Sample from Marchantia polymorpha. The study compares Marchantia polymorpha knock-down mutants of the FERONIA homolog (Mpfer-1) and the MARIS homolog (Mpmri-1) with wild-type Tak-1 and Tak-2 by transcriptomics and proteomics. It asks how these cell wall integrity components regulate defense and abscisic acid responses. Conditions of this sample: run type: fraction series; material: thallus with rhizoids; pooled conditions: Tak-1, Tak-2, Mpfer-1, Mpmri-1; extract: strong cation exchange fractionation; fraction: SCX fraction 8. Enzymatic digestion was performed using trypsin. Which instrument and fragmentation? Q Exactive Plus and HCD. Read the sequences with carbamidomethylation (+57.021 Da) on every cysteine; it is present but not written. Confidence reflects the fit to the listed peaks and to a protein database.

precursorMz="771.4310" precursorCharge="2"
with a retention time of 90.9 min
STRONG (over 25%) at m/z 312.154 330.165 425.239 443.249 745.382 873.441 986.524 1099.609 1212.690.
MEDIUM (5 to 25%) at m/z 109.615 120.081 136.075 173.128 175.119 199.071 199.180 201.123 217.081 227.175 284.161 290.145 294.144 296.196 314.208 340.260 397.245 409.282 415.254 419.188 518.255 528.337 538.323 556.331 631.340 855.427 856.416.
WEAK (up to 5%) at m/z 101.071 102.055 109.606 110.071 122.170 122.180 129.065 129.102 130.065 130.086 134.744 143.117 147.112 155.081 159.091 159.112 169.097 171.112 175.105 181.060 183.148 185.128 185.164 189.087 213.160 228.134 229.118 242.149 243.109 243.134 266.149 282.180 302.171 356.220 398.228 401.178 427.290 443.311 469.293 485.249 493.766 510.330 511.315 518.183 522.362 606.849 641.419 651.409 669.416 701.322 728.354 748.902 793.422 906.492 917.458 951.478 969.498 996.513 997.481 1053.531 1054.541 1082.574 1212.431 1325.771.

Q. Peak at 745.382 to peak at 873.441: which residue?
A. For a gap of 128.059, the match is glutamine (Q), with residue mass 128.059.

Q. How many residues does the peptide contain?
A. 13 residues.

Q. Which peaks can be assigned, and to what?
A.
y1 175.119
y2 290.145
y3 419.188
y4 518.255
y5 631.340
y6 745.382
y7 873.441
y8 986.524
y8++ 493.766
y9 1099.609
y10 1212.690
y10++ 606.849
y11 1325.771
b2 217.081
b3 330.165
b4 443.249
b5 556.331
b6 669.416
y3-H2O 401.178
y6-NH3 728.354
y7-H2O 855.427
y7-NH3 856.416
y8-NH3 969.498
y8-NH3++ 485.249
y9-NH3 1082.574
b2-H2O 199.071
b3-H2O 312.154
b4-H2O 425.239
b5-H2O 538.323
b6-H2O 651.409
a1 102.055
a2 189.087
a3 302.171
a4 415.254
a5 528.337
a6 641.419
internal SI-CO 173.128
internal LV-CO 185.164
internal IL-CO 199.180
internal SI 201.123
internal LV 213.160
internal IL 227.175
internal NL 228.134
internal VE 229.118
internal LQ 242.149
internal QN 243.109
internal SIL-H2O 296.196
internal SIL 314.208
internal ILL 340.260
internal SILL 427.290
imm. Q 101.071

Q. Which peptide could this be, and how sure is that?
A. ESILLLQNLVEDR [near certain, 99%]

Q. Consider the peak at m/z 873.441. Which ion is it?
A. The annotation at m/z 873.441 is y7, which stands for the last 7 residues (QNLVEDR), charge 1+.